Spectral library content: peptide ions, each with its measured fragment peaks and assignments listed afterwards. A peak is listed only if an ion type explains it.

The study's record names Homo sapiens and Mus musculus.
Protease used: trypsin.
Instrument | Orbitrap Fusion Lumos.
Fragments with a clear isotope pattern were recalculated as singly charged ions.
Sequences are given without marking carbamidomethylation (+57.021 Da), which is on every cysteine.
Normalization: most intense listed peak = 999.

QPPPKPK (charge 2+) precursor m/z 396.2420
ion 101.071: 67 a_1
ion 129.102: 412 y_1-H2O
ion 130.087: 92 y_1-NH3
ion 147.113: 193 y_1
ion 226.155: 789 y_2-H2O
ion 244.166: 999 y_2
ion 266.150: 141 b_5-NH3^2
ion 295.178: 57 a_3
ion 323.171: 123 b_3
ion 372.260: 78 y_3
ion 469.312: 417 y_4
Match confidence: 0.90